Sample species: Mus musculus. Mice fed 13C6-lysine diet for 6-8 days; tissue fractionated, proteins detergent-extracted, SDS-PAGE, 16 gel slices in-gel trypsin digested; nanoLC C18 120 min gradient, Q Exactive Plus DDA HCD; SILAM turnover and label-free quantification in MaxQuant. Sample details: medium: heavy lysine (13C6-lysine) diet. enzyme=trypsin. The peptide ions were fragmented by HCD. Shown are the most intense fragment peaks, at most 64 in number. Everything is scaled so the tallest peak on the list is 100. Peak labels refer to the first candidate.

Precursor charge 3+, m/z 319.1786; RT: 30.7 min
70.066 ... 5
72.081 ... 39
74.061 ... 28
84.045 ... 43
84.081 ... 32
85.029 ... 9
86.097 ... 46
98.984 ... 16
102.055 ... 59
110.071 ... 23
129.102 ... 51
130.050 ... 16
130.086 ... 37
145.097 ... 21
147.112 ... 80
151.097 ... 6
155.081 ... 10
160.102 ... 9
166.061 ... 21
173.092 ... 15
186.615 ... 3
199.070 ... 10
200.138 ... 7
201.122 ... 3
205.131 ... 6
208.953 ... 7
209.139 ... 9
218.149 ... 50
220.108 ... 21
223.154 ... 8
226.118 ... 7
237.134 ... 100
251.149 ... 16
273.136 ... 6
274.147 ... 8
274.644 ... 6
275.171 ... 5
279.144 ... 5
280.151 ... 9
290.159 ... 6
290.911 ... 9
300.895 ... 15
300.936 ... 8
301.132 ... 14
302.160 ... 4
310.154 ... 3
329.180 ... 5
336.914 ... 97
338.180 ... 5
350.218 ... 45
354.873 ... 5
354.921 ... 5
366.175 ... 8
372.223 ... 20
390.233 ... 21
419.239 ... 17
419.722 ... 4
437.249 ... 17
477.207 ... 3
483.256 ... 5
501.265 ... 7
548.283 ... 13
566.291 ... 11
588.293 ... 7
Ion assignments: 147.112 is y1; 74.061 is y1 2+; 218.149 is y2; 160.102 is y3 2+; 390.233 is y4; 237.134 is b2; 350.218 is b3; 437.249 is b4; 566.291 is b5; 129.102 is y1-H2O; 130.086 is y1-NH3; 200.138 is y2-H2O; 201.122 is y2-NH3; 151.097 is y3-H2O 2+; 372.223 is y4-H2O; 186.615 is y4-H2O 2+; 501.265 is y5-H2O; 588.293 is y6-H2O; 419.722 is y8-H2O 2+; 419.239 is b4-H2O; 548.283 is b5-H2O; 274.644 is b5-H2O 2+; 209.139 is a2; 145.097 is AT-CO internal; 155.081 is AT-H2O internal; 173.092 is AT internal; 223.154 is HI-CO internal; 251.149 is HI internal; 338.180 is HIS internal; 72.081 is imm(V); 84.045 is imm(E-H2O); 84.081 is imm(K-NH3); 86.097 is imm(L/I); 102.055 is imm(E); 110.071 is imm(H)
Sequence: VHISEATAK
Match confidence: 99%
Elemental formula: C41H70N12O14
Calculated mass: 954.5134 Da
Explained intensity: 72%
Bond coverage: 7 of 8
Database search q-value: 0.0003
Protein match: Adenylate cyclase type 9 (Adcy9, P51830)
Neutral mass: 954.514 Da
Residues whose order the peaks leave open: V1-H2